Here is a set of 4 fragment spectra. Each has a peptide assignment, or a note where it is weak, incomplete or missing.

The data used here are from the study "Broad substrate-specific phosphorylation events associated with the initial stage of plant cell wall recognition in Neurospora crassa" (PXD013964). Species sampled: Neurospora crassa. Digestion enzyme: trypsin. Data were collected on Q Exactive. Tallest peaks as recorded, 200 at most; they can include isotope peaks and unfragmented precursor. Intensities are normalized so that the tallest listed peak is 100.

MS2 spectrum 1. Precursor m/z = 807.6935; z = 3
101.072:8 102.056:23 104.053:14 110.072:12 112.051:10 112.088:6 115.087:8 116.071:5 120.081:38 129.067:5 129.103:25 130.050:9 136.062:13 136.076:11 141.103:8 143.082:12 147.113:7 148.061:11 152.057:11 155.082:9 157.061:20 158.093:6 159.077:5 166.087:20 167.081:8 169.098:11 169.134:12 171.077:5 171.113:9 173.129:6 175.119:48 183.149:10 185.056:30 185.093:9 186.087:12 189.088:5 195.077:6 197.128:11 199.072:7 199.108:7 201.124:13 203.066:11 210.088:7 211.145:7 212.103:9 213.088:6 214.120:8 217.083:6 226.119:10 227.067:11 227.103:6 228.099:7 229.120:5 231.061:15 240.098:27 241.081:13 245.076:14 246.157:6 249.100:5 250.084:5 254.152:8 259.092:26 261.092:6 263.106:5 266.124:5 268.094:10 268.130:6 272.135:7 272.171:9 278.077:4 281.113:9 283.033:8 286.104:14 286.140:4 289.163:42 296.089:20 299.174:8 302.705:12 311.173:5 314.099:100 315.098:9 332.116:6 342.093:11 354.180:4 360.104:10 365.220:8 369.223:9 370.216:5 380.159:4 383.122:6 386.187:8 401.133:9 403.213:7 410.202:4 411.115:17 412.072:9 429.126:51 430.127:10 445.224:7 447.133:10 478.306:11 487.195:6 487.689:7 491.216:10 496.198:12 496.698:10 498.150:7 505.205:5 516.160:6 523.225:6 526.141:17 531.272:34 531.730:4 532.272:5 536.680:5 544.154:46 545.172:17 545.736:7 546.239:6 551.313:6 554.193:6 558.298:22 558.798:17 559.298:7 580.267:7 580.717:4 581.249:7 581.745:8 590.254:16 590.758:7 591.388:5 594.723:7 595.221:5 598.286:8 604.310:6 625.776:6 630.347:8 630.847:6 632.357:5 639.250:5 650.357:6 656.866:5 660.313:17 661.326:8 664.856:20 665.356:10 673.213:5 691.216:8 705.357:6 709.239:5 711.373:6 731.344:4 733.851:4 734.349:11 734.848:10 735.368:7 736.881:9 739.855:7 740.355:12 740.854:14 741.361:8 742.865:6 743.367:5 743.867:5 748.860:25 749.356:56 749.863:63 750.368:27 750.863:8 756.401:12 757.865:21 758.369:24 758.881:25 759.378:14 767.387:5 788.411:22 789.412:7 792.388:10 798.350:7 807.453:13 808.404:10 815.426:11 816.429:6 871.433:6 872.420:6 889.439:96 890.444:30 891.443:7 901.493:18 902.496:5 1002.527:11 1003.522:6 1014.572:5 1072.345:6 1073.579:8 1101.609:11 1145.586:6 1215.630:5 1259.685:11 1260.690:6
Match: QHQDAS(ph)GSDTVAAALPSTLSDNR 40% / QHQDASGSDT(ph)VAAALPSTLSDNR 25% / QHQDASGS(ph)DTVAAALPSTLSDNR 20%
Peak assignments under the best match: a1 at 101.072; imm H at 110.072; imm R-NH3 at 112.088; y1-NH3 at 158.093; y1 at 175.119; b2-NH3 at 249.100; b2 at 266.124; y2-NH3 at 272.135; y2 at 289.163; y8++ at 445.224; y4 at 491.216; b10-H3PO4++ at 505.205; b10++ at 554.193; b12-H3PO4++ at 590.254; b12-H3PO4++ iso1 at 590.758; b11-H2O++ at 594.723; b11-H2O++ iso1 at 595.221; y5 at 604.310; b13-H3PO4++ at 625.776; b12++ at 639.250; y6 at 705.357; y7 at 792.388; y8-H2O at 871.433; y8-NH3 at 872.420; y8 at 889.439; y8 iso1 at 890.444; y8 iso2 at 891.443; y9 at 1002.527; y9 iso1 at 1003.522; y12 at 1215.630

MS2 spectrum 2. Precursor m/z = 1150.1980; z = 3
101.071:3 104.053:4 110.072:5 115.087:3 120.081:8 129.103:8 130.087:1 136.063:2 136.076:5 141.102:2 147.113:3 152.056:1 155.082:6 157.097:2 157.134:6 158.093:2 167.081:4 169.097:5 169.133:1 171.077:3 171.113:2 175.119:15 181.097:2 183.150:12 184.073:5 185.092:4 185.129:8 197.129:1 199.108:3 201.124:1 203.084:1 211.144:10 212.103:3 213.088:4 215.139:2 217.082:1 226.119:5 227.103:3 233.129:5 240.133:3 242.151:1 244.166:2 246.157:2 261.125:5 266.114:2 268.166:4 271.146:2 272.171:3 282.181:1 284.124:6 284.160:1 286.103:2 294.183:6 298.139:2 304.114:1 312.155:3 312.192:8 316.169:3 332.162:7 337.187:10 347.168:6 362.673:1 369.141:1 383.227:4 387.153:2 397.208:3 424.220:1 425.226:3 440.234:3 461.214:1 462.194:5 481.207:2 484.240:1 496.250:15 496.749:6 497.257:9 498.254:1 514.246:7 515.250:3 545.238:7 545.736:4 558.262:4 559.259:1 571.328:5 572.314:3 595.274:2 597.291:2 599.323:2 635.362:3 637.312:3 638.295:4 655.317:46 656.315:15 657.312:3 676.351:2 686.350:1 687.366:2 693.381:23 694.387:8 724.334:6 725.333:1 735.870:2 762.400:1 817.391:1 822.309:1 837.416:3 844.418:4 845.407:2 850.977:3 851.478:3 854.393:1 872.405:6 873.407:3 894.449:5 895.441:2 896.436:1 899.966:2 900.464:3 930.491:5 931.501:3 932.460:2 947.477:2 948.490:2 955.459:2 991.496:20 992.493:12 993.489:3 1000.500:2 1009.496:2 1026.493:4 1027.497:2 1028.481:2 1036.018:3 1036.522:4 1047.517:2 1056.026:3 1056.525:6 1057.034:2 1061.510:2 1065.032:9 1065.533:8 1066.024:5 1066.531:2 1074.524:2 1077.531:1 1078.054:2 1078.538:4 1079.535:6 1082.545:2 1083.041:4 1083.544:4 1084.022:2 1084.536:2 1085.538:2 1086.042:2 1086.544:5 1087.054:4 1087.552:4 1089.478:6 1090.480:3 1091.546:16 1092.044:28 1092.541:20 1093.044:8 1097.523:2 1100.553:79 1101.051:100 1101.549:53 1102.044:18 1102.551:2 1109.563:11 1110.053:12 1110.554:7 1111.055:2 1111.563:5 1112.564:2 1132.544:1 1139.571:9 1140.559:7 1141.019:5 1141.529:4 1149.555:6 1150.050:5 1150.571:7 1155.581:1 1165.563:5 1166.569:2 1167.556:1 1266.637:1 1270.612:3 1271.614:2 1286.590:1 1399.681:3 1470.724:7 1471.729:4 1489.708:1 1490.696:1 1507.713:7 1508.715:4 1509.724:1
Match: IAMANSFHPGIPYAPLTSDTTSSPGLS(ph)PPNGDR 99%
Calculated monoisotopic mass: 3447.5806 Da | Mass error: -2.5 ppm | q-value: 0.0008
Peak assignments: imm M at 104.053; imm H at 110.072; imm F at 120.081; imm Y at 136.076; a2 at 157.134; y1-NH3 at 158.093; y1 at 175.119; b2 at 185.129; int PGI at 268.166; int APL at 282.181; int TSD-H2O at 286.103; int PLT-H2O at 294.183; int TSD at 304.114; int PLT at 312.192; b3 at 316.169; int PYA at 332.162; y3 at 347.168; y7-H3PO4++ at 362.673; int APLT at 383.227; y4 at 461.214; int PPNGD at 481.207; y10-H3PO4++ at 496.250; y10-H3PO4++ iso1 at 496.749; y10++ at 545.238; y10++ iso1 at 545.736; y5 at 558.262; int PGIPYA at 599.323; y6-H2O at 637.312; y6-NH3 at 638.295; y6 at 655.317; y6 iso1 at 656.315; y7-H3PO4 at 724.334; y7-H3PO4 iso1 at 725.333; b14++ at 735.870; y7 at 822.309; y8-H3PO4 at 837.416; a8 at 844.418; b8-H2O at 854.393; b8 at 872.405; b8 iso1 at 873.407; y9-H3PO4 at 894.449; y10-H3PO4 at 991.496; y10-H3PO4 iso1 at 992.493; y10-H3PO4 iso2 at 993.489; b10 at 1026.493; b10 iso1 at 1027.497; y11-H3PO4 at 1078.538; y10 at 1089.478; y10 iso1 at 1090.480; b11 at 1139.571; y12-H3PO4 at 1165.563; y12-H3PO4 iso1 at 1166.569; b13 at 1399.681; b14 at 1470.724; b14 iso1 at 1471.729

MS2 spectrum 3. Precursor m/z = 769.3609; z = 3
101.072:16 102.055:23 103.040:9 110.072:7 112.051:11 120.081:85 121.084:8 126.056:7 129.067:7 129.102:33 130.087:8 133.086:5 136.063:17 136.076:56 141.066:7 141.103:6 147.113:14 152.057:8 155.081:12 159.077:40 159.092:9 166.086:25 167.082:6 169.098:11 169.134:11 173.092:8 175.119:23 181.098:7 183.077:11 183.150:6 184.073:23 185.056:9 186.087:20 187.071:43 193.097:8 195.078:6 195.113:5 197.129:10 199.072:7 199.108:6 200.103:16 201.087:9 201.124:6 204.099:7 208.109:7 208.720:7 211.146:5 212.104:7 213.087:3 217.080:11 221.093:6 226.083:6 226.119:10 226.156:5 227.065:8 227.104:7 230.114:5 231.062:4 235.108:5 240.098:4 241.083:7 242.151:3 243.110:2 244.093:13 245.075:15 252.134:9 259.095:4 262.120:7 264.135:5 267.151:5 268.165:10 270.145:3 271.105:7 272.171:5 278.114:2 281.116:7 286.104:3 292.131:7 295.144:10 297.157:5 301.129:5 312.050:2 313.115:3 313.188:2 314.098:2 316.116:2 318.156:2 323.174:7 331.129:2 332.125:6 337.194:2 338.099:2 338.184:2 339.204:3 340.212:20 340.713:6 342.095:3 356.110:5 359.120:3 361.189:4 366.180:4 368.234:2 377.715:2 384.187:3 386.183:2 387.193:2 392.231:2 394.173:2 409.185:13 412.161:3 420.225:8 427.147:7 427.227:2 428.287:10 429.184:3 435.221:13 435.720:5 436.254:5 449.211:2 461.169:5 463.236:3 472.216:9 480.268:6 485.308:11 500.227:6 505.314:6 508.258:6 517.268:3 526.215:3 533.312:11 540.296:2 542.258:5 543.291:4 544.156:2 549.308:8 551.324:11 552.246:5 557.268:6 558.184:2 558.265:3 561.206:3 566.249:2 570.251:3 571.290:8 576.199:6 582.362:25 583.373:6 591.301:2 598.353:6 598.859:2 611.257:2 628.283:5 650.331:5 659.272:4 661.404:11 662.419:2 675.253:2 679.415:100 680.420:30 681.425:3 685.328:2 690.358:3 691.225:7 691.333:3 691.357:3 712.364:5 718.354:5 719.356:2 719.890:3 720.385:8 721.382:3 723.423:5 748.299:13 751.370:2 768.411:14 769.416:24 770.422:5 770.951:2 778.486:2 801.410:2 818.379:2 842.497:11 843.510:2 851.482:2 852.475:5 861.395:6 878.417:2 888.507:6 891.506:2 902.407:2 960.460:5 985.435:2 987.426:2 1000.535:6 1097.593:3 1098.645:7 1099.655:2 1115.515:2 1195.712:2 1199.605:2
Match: DAGSGS(ph)LPRT(ph)PTDLVPPGPALK 35% / DAGSGSLPRT(ph)PT(ph)DLVPPGPALK 25% / DAGS(ph)GSLPRT(ph)PTDLVPPGPALK 15% / DAGSGS(ph)LPRTPT(ph)DLVPPGPALK 10% / other 15%
Peak assignments under the best match: y1-H2O at 129.102; y1-NH3 at 130.087; y1 at 147.113; a2 at 159.077; b2 at 187.071; b3-H2O at 226.083; int GPA at 226.119; b3 at 244.093; int PPG at 252.134; b4-H2O at 313.115; int PGPA at 323.174; b4 at 331.129; int GPAL at 339.204; y7++ at 340.212; y7++ iso1 at 340.713; int PPGPA at 420.225; y4 at 428.287; int PGPAL at 436.254; y5 at 485.308; int PPGPAL at 533.312; b7-H3PO4 at 570.251; y6 at 582.362; b13-H3PO4++ at 659.272; y7 at 679.415; y7 iso1 at 680.420; y7 iso2 at 681.425; int PRT(ph)PTD at 748.299; y8 at 778.486

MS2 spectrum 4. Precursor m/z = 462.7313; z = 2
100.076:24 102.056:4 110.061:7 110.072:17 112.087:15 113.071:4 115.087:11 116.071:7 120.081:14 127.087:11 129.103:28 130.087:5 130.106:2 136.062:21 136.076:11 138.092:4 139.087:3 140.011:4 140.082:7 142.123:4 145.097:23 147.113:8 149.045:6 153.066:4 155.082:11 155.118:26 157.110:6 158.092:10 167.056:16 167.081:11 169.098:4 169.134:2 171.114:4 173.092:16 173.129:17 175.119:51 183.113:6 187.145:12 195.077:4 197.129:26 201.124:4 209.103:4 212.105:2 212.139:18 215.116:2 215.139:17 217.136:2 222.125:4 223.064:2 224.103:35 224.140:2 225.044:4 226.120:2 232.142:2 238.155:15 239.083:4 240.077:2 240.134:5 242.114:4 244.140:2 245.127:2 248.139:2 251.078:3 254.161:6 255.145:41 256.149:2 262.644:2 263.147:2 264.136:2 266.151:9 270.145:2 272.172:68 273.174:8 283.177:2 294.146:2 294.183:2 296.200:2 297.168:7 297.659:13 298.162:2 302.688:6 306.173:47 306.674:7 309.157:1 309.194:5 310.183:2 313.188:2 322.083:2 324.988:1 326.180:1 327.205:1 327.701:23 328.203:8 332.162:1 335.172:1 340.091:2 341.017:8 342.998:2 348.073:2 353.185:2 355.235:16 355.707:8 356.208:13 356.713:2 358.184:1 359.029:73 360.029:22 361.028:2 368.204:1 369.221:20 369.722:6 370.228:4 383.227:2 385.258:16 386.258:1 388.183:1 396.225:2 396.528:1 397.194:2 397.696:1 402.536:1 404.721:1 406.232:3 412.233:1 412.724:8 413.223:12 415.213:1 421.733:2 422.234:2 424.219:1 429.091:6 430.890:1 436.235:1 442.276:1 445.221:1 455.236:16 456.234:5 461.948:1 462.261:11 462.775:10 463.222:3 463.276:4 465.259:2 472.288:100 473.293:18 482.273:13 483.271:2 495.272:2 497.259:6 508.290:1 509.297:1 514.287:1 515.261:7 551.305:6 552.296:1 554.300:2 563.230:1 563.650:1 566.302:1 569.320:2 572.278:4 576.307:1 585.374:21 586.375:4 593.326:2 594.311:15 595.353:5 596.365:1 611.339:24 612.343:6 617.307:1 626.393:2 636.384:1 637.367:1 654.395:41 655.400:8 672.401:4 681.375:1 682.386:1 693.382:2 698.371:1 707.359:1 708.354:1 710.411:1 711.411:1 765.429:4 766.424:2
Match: ATS(ph)ISIPR 98%
Calculated monoisotopic mass: 923.4477 Da | Mass error: +0.3 ppm | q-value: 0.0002
Peak assignments: imm R-NH3 at 112.087; a2 at 145.097; b2-H2O at 155.082; y1-H2O at 157.110; y1-NH3 at 158.092; b2 at 173.092; y1 at 175.119; b3-H3PO4 at 242.114; y2-H2O at 254.161; y2-NH3 at 255.145; y2-NH3 iso1 at 256.149; y2 at 272.172; y2 iso1 at 273.174; b3-H2O at 322.083; y6-H3PO4++ at 327.701; y6-H3PO4++ iso1 at 328.203; b3 at 340.091; y3 at 385.258; y3 iso1 at 386.258; y4 at 472.288; y4 iso1 at 473.293; y5 at 585.374; y5 iso1 at 586.375; y6-H3PO4 at 654.395; y6-H3PO4 iso1 at 655.400